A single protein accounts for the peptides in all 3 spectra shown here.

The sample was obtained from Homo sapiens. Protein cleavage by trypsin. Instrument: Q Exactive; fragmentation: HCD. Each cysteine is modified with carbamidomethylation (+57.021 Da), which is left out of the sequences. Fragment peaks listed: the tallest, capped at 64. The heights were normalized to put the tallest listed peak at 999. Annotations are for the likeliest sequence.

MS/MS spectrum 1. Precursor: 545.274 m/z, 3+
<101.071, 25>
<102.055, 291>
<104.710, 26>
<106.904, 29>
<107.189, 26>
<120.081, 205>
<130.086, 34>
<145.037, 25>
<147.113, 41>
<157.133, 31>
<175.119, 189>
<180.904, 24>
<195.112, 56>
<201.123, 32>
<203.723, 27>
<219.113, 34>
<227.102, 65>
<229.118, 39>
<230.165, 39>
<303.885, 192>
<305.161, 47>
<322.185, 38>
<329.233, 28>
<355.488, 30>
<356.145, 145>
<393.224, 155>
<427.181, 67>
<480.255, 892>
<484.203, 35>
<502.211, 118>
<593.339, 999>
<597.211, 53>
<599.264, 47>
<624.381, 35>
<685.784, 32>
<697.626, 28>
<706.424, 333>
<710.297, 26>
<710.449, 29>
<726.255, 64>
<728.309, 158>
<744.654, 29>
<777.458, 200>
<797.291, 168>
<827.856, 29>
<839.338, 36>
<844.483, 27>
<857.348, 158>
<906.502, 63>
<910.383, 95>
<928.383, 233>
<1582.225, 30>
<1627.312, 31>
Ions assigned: {"y(1) +R": 175.119, "y(2) +F": 322.185, "y(3) +A": 393.224, "y(4) +S": 480.255, "y(5) +L": 593.339, "y(6) +I": 706.424, "y(7) +A": 777.458, "y(8) +E": 906.502, "b(2) +LN(deam)": 229.118, "b(5) +GTD": 502.211, "b(6) +P": 599.264, "b(7) +E": 728.309, "b(8) +E": 857.348, "b(9) +A": 928.383, "y(2)-NH3": 305.161, "b(5)-H2O": 484.203, "b(7)-H2O": 710.297, "b(8)-H2O": 839.338, "b(9)-H2O": 910.383, "a(2)": 201.123, "internal-AF": 219.113, "internal-PE": 227.102, "internal-PEE": 356.145, "internal-PEEA": 427.181, "immonium E": 102.055, "immonium F": 120.081}
Candidate sequences: {"LN(deam)GTDPEEAILSAFR": 0.98}

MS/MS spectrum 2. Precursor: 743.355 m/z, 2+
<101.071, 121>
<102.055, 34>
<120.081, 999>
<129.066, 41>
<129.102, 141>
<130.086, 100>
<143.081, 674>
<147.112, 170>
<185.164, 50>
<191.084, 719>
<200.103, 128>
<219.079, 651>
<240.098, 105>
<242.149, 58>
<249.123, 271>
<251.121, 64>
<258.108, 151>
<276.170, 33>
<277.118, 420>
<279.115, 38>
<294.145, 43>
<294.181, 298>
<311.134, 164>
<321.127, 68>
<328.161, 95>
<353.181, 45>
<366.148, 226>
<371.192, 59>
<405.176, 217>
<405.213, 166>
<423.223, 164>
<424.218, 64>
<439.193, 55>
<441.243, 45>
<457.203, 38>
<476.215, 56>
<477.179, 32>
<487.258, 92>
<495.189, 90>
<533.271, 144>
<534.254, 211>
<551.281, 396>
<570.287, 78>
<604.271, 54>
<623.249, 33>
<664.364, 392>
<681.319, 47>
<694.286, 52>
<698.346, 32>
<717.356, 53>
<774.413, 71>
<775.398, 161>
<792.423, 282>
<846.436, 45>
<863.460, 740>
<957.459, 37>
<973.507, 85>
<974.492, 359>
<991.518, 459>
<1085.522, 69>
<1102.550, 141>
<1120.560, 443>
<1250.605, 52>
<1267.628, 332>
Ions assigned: {"y(1) +K": 147.112, "y(2) +F": 294.181, "y(3) +E": 423.223, "y(4) +Q": 551.281, "y(5) +I": 664.364, "y(6) +Q": 792.423, "y(7) +A": 863.460, "y(8) +Q": 991.518, "y(9) +E": 1120.560, "y(10) +F": 1267.628, "b(2) +SM": 219.079, "b(3) +F": 366.148, "b(4) +E": 495.189, "b(5) +Q": 623.249, "b(6) +A": 694.286, "y(1)-H2O": 129.102, "y(1)-NH3": 130.086, "y(2)-H2O": 276.170, "y(3)-H2O": 405.213, "y(4)-H2O": 533.271, "y(4)-NH3": 534.254, "y(6)-H2O": 774.413, "y(6)-NH3": 775.398, "y(7)-NH3": 846.436, "y(8)-H2O": 973.507, "y(8)-NH3": 974.492, "y(8)-H2O++": 487.258, "y(9)-H2O": 1102.550, "y(10)-NH3": 1250.605, "b(4)-H2O": 477.179, "a(2)": 191.084, "internal-QA": 200.103, "internal-EQ-H2O": 240.098, "internal-QI": 242.149, "internal-FE-CO": 249.123, "internal-MF-CO": 251.121, "internal-EQ": 258.108, "internal-FE": 277.118, "internal-MF": 279.115, "internal-QAQ": 328.161, "internal-IQE-H2O": 353.181, "internal-IQE": 371.192, "internal-FEQ": 405.176, "internal-QAQI": 441.243, "internal-EQAQ": 457.203, "internal-FEQA": 476.215, "immonium Q": 101.071, "immonium E": 102.055, "immonium F": 120.081}
Candidate sequences: {"SMFEQAQIQEFK": 0.99}

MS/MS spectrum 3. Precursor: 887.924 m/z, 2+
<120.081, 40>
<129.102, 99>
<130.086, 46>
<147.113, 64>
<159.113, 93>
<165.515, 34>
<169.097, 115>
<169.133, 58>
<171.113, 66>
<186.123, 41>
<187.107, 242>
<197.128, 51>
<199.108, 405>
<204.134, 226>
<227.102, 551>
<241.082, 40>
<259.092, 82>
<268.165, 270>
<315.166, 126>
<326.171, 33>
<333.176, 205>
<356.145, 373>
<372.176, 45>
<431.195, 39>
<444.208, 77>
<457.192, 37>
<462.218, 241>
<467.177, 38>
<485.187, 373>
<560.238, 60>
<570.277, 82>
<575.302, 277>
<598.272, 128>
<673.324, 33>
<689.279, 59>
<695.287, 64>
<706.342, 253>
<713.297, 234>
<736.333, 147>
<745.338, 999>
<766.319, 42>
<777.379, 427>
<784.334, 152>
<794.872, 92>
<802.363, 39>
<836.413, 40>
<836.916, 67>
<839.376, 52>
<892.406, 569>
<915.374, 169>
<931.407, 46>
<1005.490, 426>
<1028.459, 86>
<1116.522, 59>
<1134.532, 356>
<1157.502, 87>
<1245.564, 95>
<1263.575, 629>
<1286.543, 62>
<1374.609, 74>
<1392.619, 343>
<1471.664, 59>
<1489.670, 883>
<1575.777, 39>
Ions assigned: {"y(1) +K": 147.113, "y(2) +G": 204.134, "y(3) +E": 333.176, "y(4) +Q(deam)": 462.218, "y(5) +L": 575.302, "y(6) +M": 706.342, "y(7) +A": 777.379, "y(8) +D": 892.406, "y(9) +L": 1005.490, "y(10) +E": 1134.532, "y(11) +E": 1263.575, "y(12) +E": 1392.619, "y(13) +P": 1489.670, "y(13)++": 745.338, "y(14)++ +V": 794.872, "b(2) +VS": 187.107, "y(1)-H2O": 129.102, "y(1)-NH3": 130.086, "y(2)-H2O": 186.123, "y(3)-H2O": 315.166, "y(4)-H2O": 444.208, "y(10)-H2O": 1116.522, "y(11)-H2O": 1245.564, "y(12)-H2O": 1374.609, "y(13)-H2O": 1471.664, "y(13)-H2O++": 736.333, "b(2)-H2O": 169.097, "b(3)-H2O": 268.165, "a(2)": 159.113, "internal-VP-CO": 169.133, "internal-VP": 197.128, "internal-PE-CO": 199.108, "internal-PE": 227.102, "internal-EE-H2O": 241.082, "internal-EE": 259.092, "internal-VPE": 326.171, "internal-PEE": 356.145, "internal-EEL": 372.176, "internal-LDAM": 431.195, "internal-PEEE": 485.187, "internal-PEEEL": 598.272, "internal-PEEELD": 713.297}
Candidate sequences: {"VSVPEEELDAMLQ(deam)EGK": 0.99}

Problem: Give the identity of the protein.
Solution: Myosin regulatory light chain 2, atrial isoform (MYL7, Q01449).

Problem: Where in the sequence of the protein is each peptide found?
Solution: SMFEQAQIQEFK (27-38), VSVPEEELDAMLQEGK (67-82), LNGTDPEEAILSAFR (98-112).

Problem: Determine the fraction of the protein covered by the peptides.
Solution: 25% of the sequence (43 out of 175 residues).